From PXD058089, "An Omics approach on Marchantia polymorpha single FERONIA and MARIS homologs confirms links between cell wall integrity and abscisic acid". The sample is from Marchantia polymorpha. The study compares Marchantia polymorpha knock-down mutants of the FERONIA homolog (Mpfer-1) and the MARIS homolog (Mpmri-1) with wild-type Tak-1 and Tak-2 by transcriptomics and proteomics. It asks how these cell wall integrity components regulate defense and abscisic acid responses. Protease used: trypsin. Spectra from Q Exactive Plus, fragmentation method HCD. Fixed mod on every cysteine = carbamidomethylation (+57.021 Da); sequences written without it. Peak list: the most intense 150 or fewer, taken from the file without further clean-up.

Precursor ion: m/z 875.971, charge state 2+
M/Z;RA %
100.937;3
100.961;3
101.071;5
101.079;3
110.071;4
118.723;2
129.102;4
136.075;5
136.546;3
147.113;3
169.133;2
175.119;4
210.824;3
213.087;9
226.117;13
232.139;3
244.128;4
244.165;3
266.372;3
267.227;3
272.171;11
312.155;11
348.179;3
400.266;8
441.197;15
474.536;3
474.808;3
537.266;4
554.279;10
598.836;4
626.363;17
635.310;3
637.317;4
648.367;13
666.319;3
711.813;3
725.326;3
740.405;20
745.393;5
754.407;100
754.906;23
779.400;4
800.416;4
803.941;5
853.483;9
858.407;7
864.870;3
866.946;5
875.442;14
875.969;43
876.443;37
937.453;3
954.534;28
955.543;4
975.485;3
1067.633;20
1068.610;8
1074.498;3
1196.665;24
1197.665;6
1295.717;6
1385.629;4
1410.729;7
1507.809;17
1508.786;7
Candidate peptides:
1. GSVPDVEITINPEKPR, confident, 99%
Monoisotopic mass: 1749.9261 Da | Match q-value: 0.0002 | Source protein: Selenoprotein H (AXG93_17s1070, A0A176VHG2) | Precursor neutral mass: 1749.927 Da | Residues whose order the peaks leave open: G1-S2, P4-D5, P12-E13
Matched peaks:
m/z 754.407: y_13^2+
m/z 875.969: p^2+
m/z 954.534: y_8
m/z 1196.665: y_10
m/z 754.906: y_13^2+ iso1
m/z 740.405: y_6
m/z 1067.633: y_9
m/z 1507.809: y_13
m/z 626.363: y_5
m/z 441.197: int. PDVE
m/z 226.117: b_3-H2O
m/z 648.367: y_11^2+
m/z 272.171: y_2
m/z 312.155: int. VPD
m/z 554.279: int. PDVEI
m/z 853.483: y_7
m/z 213.087: int. PD
m/z 400.266: y_3
m/z 1197.665: y_10 iso1
m/z 1295.717: y_11
m/z 745.393: y_13-H2O^2+
m/z 803.941: y_14^2+
m/z 955.543: y_8 iso1
m/z 244.128: b_3
m/z 779.400: b_8-H2O
m/z 175.119: y_1
m/z 537.266: b_6-H2O
m/z 598.836: y_10^2+